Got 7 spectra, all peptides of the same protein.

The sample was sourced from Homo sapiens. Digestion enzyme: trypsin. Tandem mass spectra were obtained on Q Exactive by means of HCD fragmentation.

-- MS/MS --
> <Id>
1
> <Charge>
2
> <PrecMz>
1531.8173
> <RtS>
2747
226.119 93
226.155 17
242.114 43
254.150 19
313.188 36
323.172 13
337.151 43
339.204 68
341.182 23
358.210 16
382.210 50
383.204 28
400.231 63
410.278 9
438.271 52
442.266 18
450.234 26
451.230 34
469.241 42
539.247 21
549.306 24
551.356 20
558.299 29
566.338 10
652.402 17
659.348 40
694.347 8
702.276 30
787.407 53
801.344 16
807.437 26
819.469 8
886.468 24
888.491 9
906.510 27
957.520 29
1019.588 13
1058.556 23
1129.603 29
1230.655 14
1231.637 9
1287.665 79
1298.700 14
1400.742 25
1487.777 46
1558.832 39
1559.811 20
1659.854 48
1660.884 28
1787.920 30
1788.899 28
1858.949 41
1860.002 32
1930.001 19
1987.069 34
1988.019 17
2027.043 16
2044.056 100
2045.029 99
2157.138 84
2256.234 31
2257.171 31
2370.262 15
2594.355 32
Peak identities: y_3 +PQR at 400.231 | y_5 +GT at 558.299 | y_6 +T at 659.348 | y_7 +Q at 787.407 | y_8 +V at 886.468 | y_9 +A at 957.520 | y_10 +T at 1058.556 | y_11 +A at 1129.603 | y_12 +T at 1230.655 | y_13 +G at 1287.665 | y_14 +L at 1400.742 | y_15 +S at 1487.777 | y_16 +A at 1558.832 | y_17 +T at 1659.854 | y_18 +Q at 1787.920 | y_19 +A at 1858.949 | y_20 +A at 1930.001 | y_22 +GG at 2044.056 | y_23 +L at 2157.138 | y_24 +V at 2256.234 | y_27 +PQL at 2594.355 | b_3 +SPG at 242.114 | b_4 +V at 341.182 | b_5 +Q at 469.241 | b_7 +PQ at 694.347 | b_8 +L at 807.437 | b_9 +V at 906.510 | b_10 +L at 1019.588 | y_3-17 at 383.204 | y_22-17 at 2027.043 | b_4-18 at 323.172 | b_5-18 at 451.230 | b_9-18 at 888.491 | b_22-18 at 1987.069 | b_22-17 at 1988.019 | a_4 at 313.188 | internal-QP at 226.119 | internal-PGV at 254.150 | internal-PQL at 339.204 | internal-PGVQ at 382.210 | internal-PQLV at 438.271 | internal-PQLVL at 551.356
Putative peptide: SPGVQPQLVLGGAAQTASLGTATAVQTGTPQR [confident]

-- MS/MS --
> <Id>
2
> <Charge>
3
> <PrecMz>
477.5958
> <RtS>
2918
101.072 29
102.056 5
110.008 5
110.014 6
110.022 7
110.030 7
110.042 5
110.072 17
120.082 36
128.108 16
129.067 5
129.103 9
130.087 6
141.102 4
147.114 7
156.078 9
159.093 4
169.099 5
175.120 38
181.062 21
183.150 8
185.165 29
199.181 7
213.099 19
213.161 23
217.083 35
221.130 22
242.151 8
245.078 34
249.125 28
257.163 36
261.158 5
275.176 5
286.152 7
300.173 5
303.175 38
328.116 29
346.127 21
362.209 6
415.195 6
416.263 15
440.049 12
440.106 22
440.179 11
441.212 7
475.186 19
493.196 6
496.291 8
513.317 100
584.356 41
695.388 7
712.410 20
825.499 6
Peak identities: y_1 +R at 175.120 | y_3 +LQ at 416.263 | y_4 +P at 513.317 | y_4^2+ at 257.163 | y_5 +A at 584.356 | y_6 +Q at 712.410 | y_7 +L at 825.499 | b_2 +DE at 245.078 | b_3 +T at 346.127 | b_4 +F at 493.196 | y_2-17 at 286.152 | y_4-17 at 496.291 | y_6-17 at 695.388 | b_3-18 at 328.116 | b_4-18 at 475.186 | a_2 at 217.083 | internal-AP-28 at 141.102 | internal-AP at 169.099 | internal-TF-28 at 221.130 | internal-LQ at 242.151 | internal-TF at 249.125 | internal-TFL at 362.209 | imm Q at 101.072 | imm E at 102.056 | imm F at 120.082
Putative peptide: DETFLLQAPLQR [confident]

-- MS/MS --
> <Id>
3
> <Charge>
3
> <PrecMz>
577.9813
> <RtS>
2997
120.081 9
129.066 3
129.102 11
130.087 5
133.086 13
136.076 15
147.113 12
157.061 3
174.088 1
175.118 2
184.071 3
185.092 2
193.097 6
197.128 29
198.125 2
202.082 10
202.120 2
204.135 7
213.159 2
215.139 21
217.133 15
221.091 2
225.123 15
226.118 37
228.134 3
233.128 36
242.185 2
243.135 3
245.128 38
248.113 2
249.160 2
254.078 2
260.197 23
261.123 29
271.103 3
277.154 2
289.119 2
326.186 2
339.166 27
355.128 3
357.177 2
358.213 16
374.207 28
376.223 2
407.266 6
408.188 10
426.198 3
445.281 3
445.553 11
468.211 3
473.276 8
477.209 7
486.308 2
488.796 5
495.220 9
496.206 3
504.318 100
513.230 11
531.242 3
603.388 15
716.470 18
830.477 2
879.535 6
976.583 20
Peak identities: y_1 +K at 147.113 | y_2 +L at 260.197 | y_3 +F at 407.266 | y_3^2+ at 204.135 | y_4 +P at 504.318 | y_5 +V at 603.388 | y_6 +L at 716.470 | y_7 +Y at 879.535 | y_8 +P at 976.583 | y_8^2+ at 488.796 | b_2 +EL at 243.135 | b_3 +N at 357.177 | b_5 +SS at 531.242 | y_1-18 at 129.102 | y_1-17 at 130.087 | y_2-18 at 242.185 | y_4-18 at 486.308 | b_2-18 at 225.123 | b_3-18 at 339.166 | b_4-18 at 426.198 | b_5-18 at 513.230 | a_2 at 215.139 | internal-NS-28 at 174.088 | internal-NS-18 at 184.071 | internal-SP at 185.092 | internal-VP at 197.128 | internal-PQ-28 at 198.125 | internal-NS at 202.082 | internal-LV at 213.159 | internal-PF-28 at 217.133 | internal-PQ at 226.118 | internal-LN at 228.134 | internal-PY-28 at 233.128 | internal-PF at 245.128 | internal-YL-28 at 249.160 | internal-PY at 261.123 | internal-YL at 277.154 | internal-PFL at 358.213 | internal-PYL at 374.207 | internal-YLV at 376.223 | internal-PYLV at 473.276 | imm F at 120.081 | imm Y at 136.076
Putative peptide: ELNSSPQPYLVPFLK [confident]

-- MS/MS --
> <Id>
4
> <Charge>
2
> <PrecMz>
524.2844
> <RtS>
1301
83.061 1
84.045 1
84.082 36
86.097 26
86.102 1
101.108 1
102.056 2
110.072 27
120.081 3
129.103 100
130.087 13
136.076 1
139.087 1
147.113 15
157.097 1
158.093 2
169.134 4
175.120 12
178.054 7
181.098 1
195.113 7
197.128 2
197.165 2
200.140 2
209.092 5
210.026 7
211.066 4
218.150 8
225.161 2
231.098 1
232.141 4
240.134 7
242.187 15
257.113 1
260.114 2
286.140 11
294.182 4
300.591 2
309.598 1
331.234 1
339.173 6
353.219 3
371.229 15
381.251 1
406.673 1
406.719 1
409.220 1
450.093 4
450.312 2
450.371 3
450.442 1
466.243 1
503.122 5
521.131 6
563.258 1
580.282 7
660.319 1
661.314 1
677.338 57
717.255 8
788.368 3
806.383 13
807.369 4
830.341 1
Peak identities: y_1 +R at 175.120 | y_3 +SF at 409.220 | y_4 +G at 466.243 | y_6 +GG at 580.282 | y_7 +P at 677.338 | y_7^2+ at 339.173 | y_8 +E at 806.383 | b_2 +LK at 242.187 | b_3 +E at 371.229 | y_1-17 at 158.093 | y_6-17 at 563.258 | y_7-17 at 660.319 | y_8-18 at 788.368 | b_2-17 at 225.161 | b_3-18 at 353.219 | imm E-18 at 84.045 | imm K-17 at 84.082 | imm L/I at 86.097 | imm K at 101.108 | imm E at 102.056 | imm F at 120.081
Putative peptide: LKEPGGGSFR [confident]

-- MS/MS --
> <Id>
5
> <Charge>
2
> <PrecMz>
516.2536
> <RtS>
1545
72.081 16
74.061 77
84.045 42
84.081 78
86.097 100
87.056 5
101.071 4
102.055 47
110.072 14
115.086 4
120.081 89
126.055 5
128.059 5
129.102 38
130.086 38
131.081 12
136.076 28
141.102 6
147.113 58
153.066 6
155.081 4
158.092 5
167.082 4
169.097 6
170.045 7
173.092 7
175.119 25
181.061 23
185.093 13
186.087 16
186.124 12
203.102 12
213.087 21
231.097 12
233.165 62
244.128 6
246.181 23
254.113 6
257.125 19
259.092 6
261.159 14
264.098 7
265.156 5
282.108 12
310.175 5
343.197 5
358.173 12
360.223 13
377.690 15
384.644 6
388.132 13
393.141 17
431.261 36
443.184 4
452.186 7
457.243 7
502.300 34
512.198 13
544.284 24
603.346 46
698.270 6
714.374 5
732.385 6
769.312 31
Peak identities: y_1 +K at 147.113 | y_2 +V at 246.181 | y_3 +N at 360.223 | y_4 +A at 431.261 | y_5 +A at 502.300 | y_6 +T at 603.346 | y_7 +E at 732.385 | y_1-18 at 129.102 | y_1-17 at 130.086 | y_3-17 at 343.197 | y_7-18 at 714.374 | b_2-18 at 181.061 | b_3-18 at 282.108 | b_5-18 at 512.198 | a_1 at 84.045 | internal-TAA at 244.128 | internal-AAN at 257.125 | internal-TAAN at 358.173 | imm V at 72.081 | imm T at 74.061 | imm K-17 at 84.081 | imm N at 87.056 | imm Q at 101.071 | imm E at 102.055
Putative peptide: [Gln->pyro-Glu]-QSTETAANVK [confident]

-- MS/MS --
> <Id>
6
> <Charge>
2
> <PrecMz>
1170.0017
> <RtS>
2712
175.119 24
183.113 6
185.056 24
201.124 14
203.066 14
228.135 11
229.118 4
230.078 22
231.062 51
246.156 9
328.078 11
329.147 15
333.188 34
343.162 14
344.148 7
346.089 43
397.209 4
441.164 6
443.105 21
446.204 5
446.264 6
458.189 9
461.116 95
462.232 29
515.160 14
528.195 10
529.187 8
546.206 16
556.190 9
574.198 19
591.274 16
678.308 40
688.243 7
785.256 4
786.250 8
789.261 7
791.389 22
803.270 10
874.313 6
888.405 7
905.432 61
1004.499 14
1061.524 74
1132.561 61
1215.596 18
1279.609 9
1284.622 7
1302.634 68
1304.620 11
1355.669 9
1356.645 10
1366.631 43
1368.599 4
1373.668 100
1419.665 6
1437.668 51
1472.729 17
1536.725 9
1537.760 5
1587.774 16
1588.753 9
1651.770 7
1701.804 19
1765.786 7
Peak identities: y_1 +R at 175.119 | y_2 +A at 246.156 | y_3 +S at 333.188 | y_4 +E at 462.232 | y_5 +E at 591.274 | y_6 +S at 678.308 | y_7 +L at 791.389 | y_8 +N at 905.432 | y_9 +V at 1004.499 | y_10 +G at 1061.524 | y_11 +A at 1132.561 | y_13 +SM[Oxidation] at 1366.631 | y_14 +A at 1437.668 | y_15 +V at 1536.725 | y_16 +D at 1651.770 | b_2 +DD at 231.062 | b_3 +D at 346.089 | b_4 +D at 461.116 | b_5 +I at 574.198 | b_6 +N at 688.243 | b_7 +D at 803.270 | y_8-17 at 888.405 | y_12-64 at 1215.596 | y_13-64 at 1302.634 | y_14-64 at 1373.668 | y_14-18 at 1419.665 | y_15-64 at 1472.729 | y_17-64 at 1701.804 | b_3-18 at 328.078 | b_4-18 at 443.105 | b_5-18 at 556.190 | b_7-18 at 785.256 | b_7-17 at 786.250 | a_2 at 203.066 | a_5 at 546.206 | internal-LS-18 at 183.113 | internal-LS at 201.124 | internal-IN at 228.135 | internal-DI at 229.118 | internal-ND at 230.078 | internal-NDV at 329.147 | internal-DIN at 343.162 | internal-DDI at 344.148 | internal-DDIN at 458.189
Putative peptide: DDDDINDVASM[Oxidation]AGVNLSEESAR [confident]

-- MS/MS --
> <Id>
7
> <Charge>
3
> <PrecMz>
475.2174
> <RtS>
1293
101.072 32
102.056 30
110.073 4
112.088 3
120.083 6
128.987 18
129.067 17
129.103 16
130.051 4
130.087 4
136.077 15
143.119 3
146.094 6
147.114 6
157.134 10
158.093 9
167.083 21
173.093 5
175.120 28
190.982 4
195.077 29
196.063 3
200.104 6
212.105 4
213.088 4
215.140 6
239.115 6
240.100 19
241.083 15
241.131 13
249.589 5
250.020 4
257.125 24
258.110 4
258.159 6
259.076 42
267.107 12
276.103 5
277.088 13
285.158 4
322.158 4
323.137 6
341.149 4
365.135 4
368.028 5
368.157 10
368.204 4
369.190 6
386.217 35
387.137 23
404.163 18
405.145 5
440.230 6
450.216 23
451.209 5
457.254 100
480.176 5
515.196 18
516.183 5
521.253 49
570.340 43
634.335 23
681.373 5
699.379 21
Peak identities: y_1 +R at 175.120 | y_2 +M[Oxidation] at 322.158 | y_3 +Q at 450.216 | y_4 +A at 521.253 | y_5 +L at 634.335 | b_2 +EM[Oxidation] at 277.088 | b_3 +Q at 405.145 | y_1-17 at 158.093 | y_2-64 at 258.159 | y_3-64 at 386.217 | y_4-64 at 457.254 | y_5-64 at 570.340 | y_6-64 at 699.379 | b_2-64 at 213.088 | b_2-18 at 259.076 | b_3-64 at 341.149 | b_3-18 at 387.137 | b_4-18 at 515.196 | b_4-17 at 516.183 | a_1 at 102.056 | internal-M[Oxidation]QQ at 404.163 | imm Q at 101.072 | imm R-17 at 112.088
Putative peptide: EM[Oxidation]QQQELAQM[Oxidation]R [confident]

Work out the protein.
Transcription initiation factor TFIID subunit 4 (TAF4, O00268).

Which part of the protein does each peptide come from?
SPGVQPQLVLGGAAQTASLGTATAVQTGTPQR (543-574), QSTETAANVK (612-621), ELNSSPQPYLVPFLK (644-658), LKEPGGGSFR (820-829), DDDDINDVASMAGVNLSEESAR (830-851), DETFLLQAPLQR (869-880), EMQQQELAQMR (990-1000).

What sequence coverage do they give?
They account for 112 of the protein's 1085 residues (10%).